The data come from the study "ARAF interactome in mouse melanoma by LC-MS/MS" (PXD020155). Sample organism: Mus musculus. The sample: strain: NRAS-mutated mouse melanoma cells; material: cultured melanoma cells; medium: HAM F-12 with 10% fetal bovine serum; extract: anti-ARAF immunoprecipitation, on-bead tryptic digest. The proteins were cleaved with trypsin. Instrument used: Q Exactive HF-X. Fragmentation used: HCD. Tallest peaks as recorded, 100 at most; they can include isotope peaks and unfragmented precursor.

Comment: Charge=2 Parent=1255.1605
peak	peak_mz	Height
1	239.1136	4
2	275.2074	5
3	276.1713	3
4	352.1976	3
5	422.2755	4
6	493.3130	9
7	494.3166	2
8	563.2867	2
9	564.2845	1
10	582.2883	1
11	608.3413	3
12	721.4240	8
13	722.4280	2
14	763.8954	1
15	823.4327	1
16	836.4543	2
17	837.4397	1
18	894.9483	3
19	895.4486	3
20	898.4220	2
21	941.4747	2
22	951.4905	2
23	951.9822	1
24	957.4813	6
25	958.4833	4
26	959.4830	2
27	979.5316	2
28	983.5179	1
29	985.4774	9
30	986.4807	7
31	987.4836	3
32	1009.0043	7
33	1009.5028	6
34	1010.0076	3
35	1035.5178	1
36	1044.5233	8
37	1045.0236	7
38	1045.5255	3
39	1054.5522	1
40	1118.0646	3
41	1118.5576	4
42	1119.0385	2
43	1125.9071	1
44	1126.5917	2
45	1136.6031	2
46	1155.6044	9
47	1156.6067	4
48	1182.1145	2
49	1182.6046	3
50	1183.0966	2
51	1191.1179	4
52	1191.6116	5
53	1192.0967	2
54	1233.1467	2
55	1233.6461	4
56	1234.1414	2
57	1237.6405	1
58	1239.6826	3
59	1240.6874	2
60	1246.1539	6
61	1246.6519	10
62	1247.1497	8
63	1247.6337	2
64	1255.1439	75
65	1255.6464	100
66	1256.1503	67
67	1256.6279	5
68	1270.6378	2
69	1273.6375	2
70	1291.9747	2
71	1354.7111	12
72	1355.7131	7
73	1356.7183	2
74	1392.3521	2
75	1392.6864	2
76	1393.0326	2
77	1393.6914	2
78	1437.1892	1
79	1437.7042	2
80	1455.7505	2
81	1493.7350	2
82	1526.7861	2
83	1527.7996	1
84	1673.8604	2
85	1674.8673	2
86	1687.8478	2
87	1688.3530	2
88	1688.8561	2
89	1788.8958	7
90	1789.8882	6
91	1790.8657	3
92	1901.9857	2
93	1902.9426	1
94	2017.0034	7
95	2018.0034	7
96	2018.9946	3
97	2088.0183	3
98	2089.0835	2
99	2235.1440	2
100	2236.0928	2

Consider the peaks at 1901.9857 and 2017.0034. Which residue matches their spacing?
The separation is 115.0177, consistent with aspartate (D) at residue mass 115.0269.

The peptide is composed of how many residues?
Residue count: 21.

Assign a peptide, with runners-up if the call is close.
THLTELQRFLDTAFDLDAFKK (prob. 98%)

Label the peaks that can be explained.
239.1136 b2; 275.2074 y2; 276.1713 int. FK; 352.1976 b3; 422.2755 y3; 493.3130 y4; 494.3166 y4 M+1; 582.2883 b5; 608.3413 y5; 721.4240 y6; 722.4280 y6 M+1; 763.8954 b13^2+; 823.4327 b7; 836.4543 y7; 837.4397 b14^2+; 894.9483 b15^2+; 895.4486 b15^2+ M+1; 951.4905 b16^2+; 979.5316 b8; 983.5179 y8; 1009.0043 b17^2+; 1009.5028 b17^2+ M+1; 1010.0076 b17^2+ M+2; 1035.5178 b18-H2O^2+; 1044.5233 b18^2+; 1045.0236 b18^2+ M+1; 1045.5255 b18^2+ M+2; 1054.5522 y9; 1118.0646 b19^2+; 1118.5576 b19^2+ M+1; 1126.5917 b9; 1155.6044 y10; 1156.6067 y10 M+1; 1182.1145 b20^2+; 1239.6826 b10; 1240.6874 b10 M+1; 1246.1539 parent-H2O^2+; 1246.6519 parent-H2O^2+ M+1; 1247.1497 parent-H2O^2+ M+2; 1270.6378 y11; 1354.7111 b11; 1355.7131 b11 M+1; 1356.7183 b11 M+2; 1455.7505 b12; 1526.7861 b13; 1527.7996 b13 M+1; 1673.8604 b14; 1674.8673 b14 M+1; 1788.8958 b15; 1789.8882 b15 M+1; 1901.9857 b16; 2017.0034 b17; 2018.0034 b17 M+1; 2018.9946 b17 M+2; 2088.0183 b18

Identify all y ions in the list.
y2, y3, y4, y5, y6, y7, y8, y9, y10 and y11.